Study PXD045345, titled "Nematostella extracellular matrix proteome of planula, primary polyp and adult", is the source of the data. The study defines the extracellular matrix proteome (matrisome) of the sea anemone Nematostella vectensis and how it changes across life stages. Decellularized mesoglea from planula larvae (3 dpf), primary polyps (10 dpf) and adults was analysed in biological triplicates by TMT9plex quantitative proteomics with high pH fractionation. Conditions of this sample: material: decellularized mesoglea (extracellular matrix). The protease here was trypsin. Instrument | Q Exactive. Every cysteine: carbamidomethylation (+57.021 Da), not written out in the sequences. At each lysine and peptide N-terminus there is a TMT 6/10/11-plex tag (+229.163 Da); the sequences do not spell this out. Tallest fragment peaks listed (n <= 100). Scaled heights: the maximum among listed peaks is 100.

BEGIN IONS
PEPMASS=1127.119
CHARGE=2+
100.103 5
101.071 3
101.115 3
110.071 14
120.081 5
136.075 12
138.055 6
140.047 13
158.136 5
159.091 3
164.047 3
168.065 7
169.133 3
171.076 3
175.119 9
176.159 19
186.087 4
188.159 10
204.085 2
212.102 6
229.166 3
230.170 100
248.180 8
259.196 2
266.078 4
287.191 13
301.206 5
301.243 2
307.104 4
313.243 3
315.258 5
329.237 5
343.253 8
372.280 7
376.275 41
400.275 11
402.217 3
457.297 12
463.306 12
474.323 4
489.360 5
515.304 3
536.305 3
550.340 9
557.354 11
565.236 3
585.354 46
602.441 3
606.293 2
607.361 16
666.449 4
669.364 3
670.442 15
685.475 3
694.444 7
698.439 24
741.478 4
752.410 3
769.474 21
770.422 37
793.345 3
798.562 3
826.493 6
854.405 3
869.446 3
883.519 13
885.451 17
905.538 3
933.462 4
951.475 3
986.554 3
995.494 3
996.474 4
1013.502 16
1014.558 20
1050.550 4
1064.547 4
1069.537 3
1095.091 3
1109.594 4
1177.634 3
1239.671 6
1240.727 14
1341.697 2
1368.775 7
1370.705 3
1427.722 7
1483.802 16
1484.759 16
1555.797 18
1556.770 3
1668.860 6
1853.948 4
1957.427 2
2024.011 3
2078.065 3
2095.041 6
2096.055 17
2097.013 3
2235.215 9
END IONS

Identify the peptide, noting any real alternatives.
1. GLGQIAGGMLIQDYGSSK [0.99]

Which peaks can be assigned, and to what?
* 101.071 = immonium Q
* 136.075 = immonium Y
* 186.087 = internal-GQ
* 230.170 = whole tag
* 259.196 = a1
* 287.191 = b1
* 372.280 = a2
* 376.275 = y1
* 400.275 = b2
* 457.297 = b3
* 463.306 = y2
* 550.340 = y3
* 585.354 = b4
* 607.361 = y4
* 670.442 = a5
* 698.439 = b5
* 741.478 = a6
* 752.410 = y5-H2O
* 769.474 = b6
* 770.422 = y5
* 826.493 = b7
* 883.519 = b8
* 885.451 = y6
* 995.494 = y7-H2O
* 996.474 = y7-NH3
* 1013.502 = y7
* 1014.558 = b9
* 1239.671 = y9
* 1240.727 = b11
* 1368.775 = b12
* 1370.705 = y10
* 1427.722 = y11
* 1483.802 = b13
* 1484.759 = y12
* 1555.797 = y13
* 1668.860 = y14
* 1853.948 = y16

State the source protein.
Major facilitator superfamily associated domain-containing protein (NEMVEDRAFT_v1g246807, A7SQQ8), residues 485 to 502.

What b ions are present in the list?
b1, b2, b3, b4, b5, b6, b7, b8, b9, b11, b12 and b13.

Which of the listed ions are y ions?
y1, y2, y3, y4, y5, y6, y7, y9, y10, y11, y12, y13, y14 and y16.

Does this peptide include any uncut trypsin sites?
No site was missed.